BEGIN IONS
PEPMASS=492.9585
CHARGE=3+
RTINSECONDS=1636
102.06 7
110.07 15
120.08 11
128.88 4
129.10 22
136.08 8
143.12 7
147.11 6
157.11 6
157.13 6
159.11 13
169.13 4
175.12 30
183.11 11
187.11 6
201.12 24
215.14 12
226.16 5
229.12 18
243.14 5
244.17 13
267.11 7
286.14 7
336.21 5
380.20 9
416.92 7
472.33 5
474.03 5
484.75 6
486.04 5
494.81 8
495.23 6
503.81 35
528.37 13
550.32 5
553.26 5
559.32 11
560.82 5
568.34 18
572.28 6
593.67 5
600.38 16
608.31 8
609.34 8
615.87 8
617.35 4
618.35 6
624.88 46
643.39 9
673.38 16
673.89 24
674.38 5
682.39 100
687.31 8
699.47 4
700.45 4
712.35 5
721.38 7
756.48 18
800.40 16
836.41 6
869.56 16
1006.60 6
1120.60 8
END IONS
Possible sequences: {"LDIEHLLDRKPK": "very high"}
Mods: none
Formula: C66H113N19O19
Precursor error: +5.2 ppm
Bond coverage: 10 of 11
Protein's organism: Acididesulfobacillus acetoxydans
Neutral mass: 1475.854 Da
Termini: one end was not made by the enzyme
Stretches of unproven order: R9-K10
Peak assignments:
- 102.06: immonium E
- 110.07: immonium H
- 129.10: y1-H2O
- 147.11: y1
- 201.12: a2
- 215.14: internal IE-CO
- 226.16: y2-H2O
- 229.12: b2
- 243.14: internal IE
- 244.17: y2
- 267.11: internal EH
- 380.20: internal IEH
- 416.92: y10³⁺
- 494.81: y8-H2O²⁺
- 495.23: internal DIEH
- 503.81: y8²⁺
- 528.37: y4
- 559.32: y9-H2O²⁺
- 568.34: y9²⁺
- 608.31: b5
- 615.87: y10-H2O²⁺
- 617.35: b10²⁺
- 624.88: y10²⁺
- 643.39: y5
- 673.38: y11-H2O²⁺
- 673.89: y11-NH3²⁺
- 682.39: y11²⁺
- 721.38: b6
- 756.48: y6
- 869.56: y7
- 1006.60: y8

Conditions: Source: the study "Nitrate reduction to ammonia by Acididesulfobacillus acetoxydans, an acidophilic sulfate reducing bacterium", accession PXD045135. Species: Acididesulfobacillus acetoxydans. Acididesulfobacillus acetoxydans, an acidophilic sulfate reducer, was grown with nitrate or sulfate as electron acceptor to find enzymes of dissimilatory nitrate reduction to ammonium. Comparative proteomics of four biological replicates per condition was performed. Recorded for this sample: strain: DSM 29876; material: cells; medium: anoxic basal medium with glycerol and yeast extract; time: mid-exponential phase; treatment: nitrate as electron acceptor (20 mM nitrate). The digest was prepared with trypsin. The instrument was Orbitrap Exploris 480, and the fragmentation method was HCD.